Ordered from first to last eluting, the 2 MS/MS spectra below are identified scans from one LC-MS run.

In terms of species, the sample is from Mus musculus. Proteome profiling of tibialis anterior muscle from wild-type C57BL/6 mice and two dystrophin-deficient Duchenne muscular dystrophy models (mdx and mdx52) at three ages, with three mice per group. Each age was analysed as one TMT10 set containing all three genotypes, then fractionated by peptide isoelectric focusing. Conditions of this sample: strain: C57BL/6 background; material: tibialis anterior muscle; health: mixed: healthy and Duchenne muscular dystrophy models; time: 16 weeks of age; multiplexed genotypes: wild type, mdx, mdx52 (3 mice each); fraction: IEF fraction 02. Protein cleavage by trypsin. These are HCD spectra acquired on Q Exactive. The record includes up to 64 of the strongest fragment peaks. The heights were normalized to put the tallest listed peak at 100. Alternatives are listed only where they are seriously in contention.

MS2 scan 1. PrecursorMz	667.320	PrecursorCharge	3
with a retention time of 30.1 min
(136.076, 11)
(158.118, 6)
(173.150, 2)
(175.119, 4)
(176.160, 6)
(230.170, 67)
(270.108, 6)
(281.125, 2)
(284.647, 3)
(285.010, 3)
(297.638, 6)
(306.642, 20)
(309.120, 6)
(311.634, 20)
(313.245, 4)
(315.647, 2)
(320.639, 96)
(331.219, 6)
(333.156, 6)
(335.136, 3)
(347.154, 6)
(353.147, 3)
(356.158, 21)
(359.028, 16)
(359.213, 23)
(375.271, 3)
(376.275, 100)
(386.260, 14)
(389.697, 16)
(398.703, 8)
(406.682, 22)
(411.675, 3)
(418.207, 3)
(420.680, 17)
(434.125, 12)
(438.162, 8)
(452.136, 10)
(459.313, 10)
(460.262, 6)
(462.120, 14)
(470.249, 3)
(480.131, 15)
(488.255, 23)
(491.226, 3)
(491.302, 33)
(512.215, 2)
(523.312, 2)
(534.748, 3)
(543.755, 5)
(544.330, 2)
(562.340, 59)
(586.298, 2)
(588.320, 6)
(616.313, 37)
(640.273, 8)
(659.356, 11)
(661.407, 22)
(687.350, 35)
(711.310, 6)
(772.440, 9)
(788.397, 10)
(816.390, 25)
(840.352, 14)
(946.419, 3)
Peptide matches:
* [TMT6plex]-EEQAEPDGTEVADK[TMT6plex] with an aluminium ion in place of three protons (+23.958 Da) (unlocalised), strong
Peak annotations:
ion	m/z
intact tag	230.17
int PDG	270.11
a1	331.22
b1	359.21
y1	376.28
y2	491.30
b2	512.22
y3-H2O	544.33
y3	562.34
b3	640.27
y4	661.41
b4	711.31
y5-H2O	772.44
b5	840.35

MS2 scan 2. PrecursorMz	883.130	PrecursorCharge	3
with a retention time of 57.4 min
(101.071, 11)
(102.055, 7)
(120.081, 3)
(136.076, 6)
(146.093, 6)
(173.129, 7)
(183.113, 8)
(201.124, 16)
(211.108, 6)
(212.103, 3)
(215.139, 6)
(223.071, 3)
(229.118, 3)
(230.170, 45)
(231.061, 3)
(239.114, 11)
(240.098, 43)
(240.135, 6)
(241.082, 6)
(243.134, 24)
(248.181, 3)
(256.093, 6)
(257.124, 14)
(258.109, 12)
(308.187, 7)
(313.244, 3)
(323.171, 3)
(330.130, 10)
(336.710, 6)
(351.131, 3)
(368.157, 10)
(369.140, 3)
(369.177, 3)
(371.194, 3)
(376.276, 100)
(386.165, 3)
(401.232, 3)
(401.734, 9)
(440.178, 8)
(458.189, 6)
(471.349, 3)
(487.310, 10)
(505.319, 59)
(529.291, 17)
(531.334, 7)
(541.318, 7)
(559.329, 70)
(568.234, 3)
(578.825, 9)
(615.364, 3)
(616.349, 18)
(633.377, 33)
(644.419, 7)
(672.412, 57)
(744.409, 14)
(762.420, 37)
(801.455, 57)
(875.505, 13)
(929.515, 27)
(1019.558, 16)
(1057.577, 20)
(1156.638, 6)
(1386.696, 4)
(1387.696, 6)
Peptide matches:
* [TMT6plex]-TK[Succinyl]LEQQVDDLEGSLEQEK[TMT6plex], strong
Peak annotations:
ion	m/z
imm. Q	101.07
imm. E	102.06
int SL-CO	173.13
int SL-H2O	183.11
int SL	201.12
int LE-CO	215.14
int DL	229.12
intact tag	230.17
int DD	231.06
int EQ-H2O	240.10
int LE	243.13
int QQ	257.12
int EQ	258.11
y3-H2O++	308.19
int VDD	330.13
b3++	336.71
int EQQ-H2O	368.16
int LEQ	371.19
y1	376.28
int EQQ	386.17
b4++	401.23
int QVDD	458.19
y2-H2O	487.31
y2	505.32
b6++	529.29
a2	531.33
b2-H2O	541.32
b2	559.33
b7++	578.83
y3-H2O	615.36
y3-NH3	616.35
y3	633.38
a3	644.42
b3	672.41
y4-H2O	744.41
y4	762.42
b4	801.46
y5	875.51
b5	929.52
y7	1019.56
b6	1057.58
b7	1156.64
b9	1386.70
b9 13C	1387.70